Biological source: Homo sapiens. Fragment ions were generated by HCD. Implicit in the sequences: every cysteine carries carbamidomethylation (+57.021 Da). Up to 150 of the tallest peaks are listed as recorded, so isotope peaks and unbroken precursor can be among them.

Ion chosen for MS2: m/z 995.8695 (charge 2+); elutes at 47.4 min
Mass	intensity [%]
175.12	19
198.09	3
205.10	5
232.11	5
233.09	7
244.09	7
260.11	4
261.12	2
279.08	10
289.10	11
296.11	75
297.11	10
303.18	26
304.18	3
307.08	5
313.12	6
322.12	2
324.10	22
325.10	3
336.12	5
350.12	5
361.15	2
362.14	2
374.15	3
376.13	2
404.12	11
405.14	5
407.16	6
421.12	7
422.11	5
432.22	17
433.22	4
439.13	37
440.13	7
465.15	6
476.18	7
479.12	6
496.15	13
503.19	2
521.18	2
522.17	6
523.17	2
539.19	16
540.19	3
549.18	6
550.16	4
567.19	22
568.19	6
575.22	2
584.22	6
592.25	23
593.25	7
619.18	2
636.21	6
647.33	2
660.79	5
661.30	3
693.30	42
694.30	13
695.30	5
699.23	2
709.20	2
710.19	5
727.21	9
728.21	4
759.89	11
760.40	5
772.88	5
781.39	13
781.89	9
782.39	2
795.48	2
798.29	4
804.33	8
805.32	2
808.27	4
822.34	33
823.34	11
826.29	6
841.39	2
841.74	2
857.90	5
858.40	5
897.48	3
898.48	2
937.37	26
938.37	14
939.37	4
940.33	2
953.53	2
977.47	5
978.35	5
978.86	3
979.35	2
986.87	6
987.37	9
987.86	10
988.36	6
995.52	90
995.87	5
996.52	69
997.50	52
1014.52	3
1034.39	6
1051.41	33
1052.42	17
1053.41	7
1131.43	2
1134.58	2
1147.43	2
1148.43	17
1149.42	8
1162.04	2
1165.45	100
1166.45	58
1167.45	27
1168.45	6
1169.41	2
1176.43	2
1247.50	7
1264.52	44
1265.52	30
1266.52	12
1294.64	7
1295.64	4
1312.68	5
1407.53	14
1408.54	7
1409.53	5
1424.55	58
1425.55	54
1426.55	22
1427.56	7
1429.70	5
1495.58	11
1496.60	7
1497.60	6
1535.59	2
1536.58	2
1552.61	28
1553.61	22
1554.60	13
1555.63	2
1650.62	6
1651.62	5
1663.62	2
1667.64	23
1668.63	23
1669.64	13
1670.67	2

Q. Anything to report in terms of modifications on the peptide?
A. Nope.

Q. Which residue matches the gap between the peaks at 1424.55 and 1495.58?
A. The peaks are 71.03 apart, matching alanine (A) with residue mass 71.04.

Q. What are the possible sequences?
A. CYDGACVNNDETCEQR (near certain)

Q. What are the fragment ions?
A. 175.12 -> y1; 303.18 -> y2; 432.22 -> y3; 592.25 -> y4; 693.30 -> y5; 822.34 -> y6; 937.37 -> y7; 1051.41 -> y8; 1165.45 -> y9; 1264.52 -> y10; 1424.55 -> y11; 1495.58 -> y12; 1552.61 -> y13; 1667.64 -> y14; 324.10 -> b2; 439.13 -> b3; 496.15 -> b4; 567.19 -> b5; 727.21 -> b6; 826.29 -> b7; 940.33 -> b8; 575.22 -> y4-NH3; 804.33 -> y6-H2O; 1034.39 -> y8-NH3; 1147.43 -> y9-H2O; 1148.43 -> y9-NH3; 1247.50 -> y10-NH3; 1407.53 -> y11-NH3; 1535.59 -> y13-NH3; 1650.62 -> y14-NH3; 421.12 -> b3-H2O; 549.18 -> b5-H2O; 709.20 -> b6-H2O; 808.27 -> b7-H2O; 296.11 -> a2; 539.19 -> a5; 798.29 -> a7; 995.87 -> prec++; 232.11 -> internal CV-CO; 244.09 -> internal DGA; 260.11 -> internal CV; 289.10 -> internal GAC; 336.12 -> internal YDG; 374.15 -> internal CVN; 404.12 -> internal DGAC; 407.16 -> internal YDGA; 297.11 -> a2 isotope; 304.18 -> y2 isotope; 325.10 -> b2 isotope; 433.22 -> y3 isotope; 440.13 -> b3 isotope; 540.19 -> a5 isotope; 568.19 -> b5 isotope; 593.25 -> y4 isotope; 694.30 -> y5 isotope; 695.30 -> y5 2nd isotope; 728.21 -> b6 isotope; 805.32 -> y6-H2O isotope; 823.34 -> y6 isotope; 938.37 -> y7 isotope; 939.37 -> y7 2nd isotope; 1052.42 -> y8 isotope; 1053.41 -> y8 2nd isotope; 1166.45 -> y9 isotope; 1167.45 -> y9 2nd isotope; 1168.45 -> y9 3rd isotope; 1265.52 -> y10 isotope; 1266.52 -> y10 2nd isotope; 1408.54 -> y11-NH3 isotope; 1425.55 -> y11 isotope; 1426.55 -> y11 2nd isotope; 1427.56 -> y11 3rd isotope; 1496.60 -> y12 isotope; 1497.60 -> y12 2nd isotope; 1536.58 -> y13-NH3 isotope; 1553.61 -> y13 isotope; 1651.62 -> y14-NH3 isotope; 1668.63 -> y14 isotope; 1669.64 -> y14 2nd isotope

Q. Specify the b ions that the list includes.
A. b2, b3, b4, b5, b6, b7 and b8.

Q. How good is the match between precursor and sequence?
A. Computed m/z 995.8698, giving -0.3 ppm error.